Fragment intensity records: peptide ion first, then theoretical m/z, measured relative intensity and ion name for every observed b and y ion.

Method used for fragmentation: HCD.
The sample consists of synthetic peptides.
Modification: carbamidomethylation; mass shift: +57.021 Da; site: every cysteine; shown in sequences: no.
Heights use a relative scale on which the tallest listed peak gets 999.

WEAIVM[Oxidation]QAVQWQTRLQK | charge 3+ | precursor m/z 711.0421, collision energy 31
• 1385.765, 78 y11
• 1257.706, 175 y10
• 1186.669, 378 y9
• 1087.601, 603 y8
• 973.020, 393 y16(2+)
• 959.542, 581 y7
• 945.450, 48 b8
• 928.977, 54 b15(2+)
• 908.499, 999 y15(2+)
• 872.980, 316 y14(2+)
• 816.438, 577 y13(2+)
• 773.463, 352 y6
• 766.904, 363 y12(2+)
• 693.386, 201 y11(2+)
• 645.404, 210 y5
• 629.357, 47 y10(2+)
• 500.250, 73 b4
• 388.255, 51 y3
• 387.166, 496 b3
• 316.129, 703 b2
• 275.171, 53 y2
• 147.113, 202 y1

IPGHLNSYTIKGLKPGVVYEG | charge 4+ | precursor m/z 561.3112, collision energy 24
• 1096.579, 64 b10
• 983.495, 54 b9
• 938.046, 58 b18(2+)
• 888.512, 54 b17(2+)
• 762.427, 67 y14(2+)
• 761.941, 115 b14(2+)
• 723.069, 999 b20(3+)
• 710.385, 546 y20(3+)
• 697.893, 299 b13(2+)
• 680.054, 965 b19(3+)
• 678.034, 32 y19(3+)
• 641.351, 99 b12(2+)
• 632.352, 96 b6
• 625.700, 430 b18(3+)
• 613.340, 42 y17(3+)
• 612.840, 67 b11(2+)
• 592.677, 51 b17(3+)
• 518.309, 47 b5
• 492.251, 27 b9(2+)
• 405.224, 41 b4
• 368.145, 52 y3
• 211.144, 89 b2
• 205.082, 100 y2

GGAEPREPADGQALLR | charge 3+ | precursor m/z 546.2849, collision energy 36
• 1069.564, 35 y10
• 1037.465, 26 b11
• 980.443, 62 b10
• 940.521, 97 y9
• 865.416, 33 b9
• 843.468, 41 y8
• 794.379, 10 b8
• 790.413, 3 y15(2+)
• 772.431, 195 y7
• 761.902, 56 y14(2+)
• 726.384, 68 y13(2+)
• 697.326, 71 b7
• 661.862, 999 y12(2+)
• 657.404, 356 y6
• 613.336, 28 y11(2+)
• 600.383, 61 y5
• 583.265, 8 b12(2+)
• 568.284, 22 b6
• 490.725, 4 b10(2+)
• 472.324, 330 y4
• 470.764, 9 y9(2+)
• 401.287, 132 y3
• 349.167, 3 b7(2+)
• 315.130, 42 b4
• 288.203, 85 y2
• 201.147, 3 y3(2+)
• 186.087, 202 b3
• 175.119, 161 y1
• 115.050, 50 b2

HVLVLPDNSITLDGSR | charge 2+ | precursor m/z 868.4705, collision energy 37
• 1598.875, 57 y15
• 1499.806, 417 y14
• 1386.722, 191 y13
• 1287.654, 272 y12
• 1174.570, 757 y11
• 1077.517, 67 y10
• 962.490, 381 y9
• 848.447, 92 y8
• 648.331, 67 y6
• 562.371, 74 b5
• 449.287, 322 b4
• 434.199, 93 y4
• 350.219, 540 b3
• 319.172, 999 y3
• 262.151, 48 y2
• 237.135, 927 b2
• 175.119, 204 y1

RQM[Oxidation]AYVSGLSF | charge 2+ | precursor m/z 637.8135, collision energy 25
• 1109.541, 206 b10
• 1022.509, 942 b9
• 909.425, 818 b8
• 852.403, 208 b7
• 765.371, 471 b6
• 666.303, 156 b5
• 555.274, 530 b10(2+)
• 511.758, 94 b9(2+)
• 510.256, 109 y5
• 503.239, 53 b4
• 455.216, 91 b8(2+)
• 423.224, 36 y4
• 383.189, 204 b6(2+)
• 366.202, 40 y3
• 253.118, 882 y2
• 166.086, 999 y1

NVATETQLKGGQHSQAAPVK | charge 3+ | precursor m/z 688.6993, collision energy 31
• 1320.738, 17 y13
• 1207.654, 64 y12
• 1079.559, 133 y11
• 1022.538, 21 y10
• 975.524, 8 y19(2+)
• 965.516, 7 y9
• 959.492, 15 b19(2+)
• 925.990, 999 y18(2+)
• 890.471, 376 y17(2+)
• 861.432, 29 b17(2+)
• 839.947, 155 y16(2+)
• 837.458, 38 y8
• 825.913, 6 b16(2+)
• 790.395, 8 b15(2+)
• 775.426, 175 y15(2+)
• 726.365, 8 b14(2+)
• 724.902, 35 y14(2+)
• 700.399, 69 y7
• 660.873, 53 y13(2+)
• 613.367, 24 y6
• 604.331, 63 y12(2+)
• 540.283, 46 y11(2+)
• 511.773, 5 y10(2+)
• 485.308, 25 y5
• 419.233, 30 y8(2+)
• 414.271, 53 y4
• 386.203, 27 b4
• 343.234, 208 y3
• 285.156, 135 b3
• 246.181, 6 y2
• 214.119, 364 b2
• 147.113, 71 y1

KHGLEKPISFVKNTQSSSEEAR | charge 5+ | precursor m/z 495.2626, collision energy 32
• 790.457, 40 b7
• 790.451, 40 b14(2+)
• 765.337, 171 y7
• 693.404, 124 b6
• 678.305, 265 y6
• 618.859, 166 b11(2+)
• 591.273, 999 y5
• 569.990, 36 b15(3+)
• 569.324, 252 b10(2+)
• 565.309, 201 b5
• 527.303, 204 b14(3+)
• 504.241, 641 y4
• 495.790, 713 b9(2+)
• 452.274, 183 b8(2+)
• 395.732, 85 b7(2+)
• 375.199, 914 y3
• 347.206, 92 b6(2+)
• 339.656, 22 y6(2+)
• 323.183, 19 b3
• 296.140, 119 y5(2+)
• 283.158, 15 b5(2+)
• 266.161, 174 b2
• 246.156, 810 y2
• 188.103, 38 y3(2+)
• 175.119, 599 y1

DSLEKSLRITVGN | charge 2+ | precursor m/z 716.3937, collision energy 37
• 1299.727, 22 b12
• 1229.721, 55 y11
• 1143.637, 42 b10
• 1116.637, 447 y10
• 1042.589, 19 b9
• 987.595, 711 y9
• 929.505, 93 b8
• 859.500, 999 y8
• 772.468, 215 y7
• 659.383, 197 y6
• 658.880, 60 y12(2+)
• 650.367, 74 b12(2+)
• 621.856, 30 b11(2+)
• 615.364, 51 y11(2+)
• 572.322, 108 b10(2+)
• 558.822, 60 y10(2+)
• 521.798, 30 b9(2+)
• 494.301, 80 y9(2+)
• 465.256, 177 b8(2+)
• 445.193, 99 b4
• 390.198, 21 y4
• 316.150, 151 b3
• 289.151, 79 y3
• 203.066, 434 b2
• 190.082, 223 y2
• 133.061, 284 y1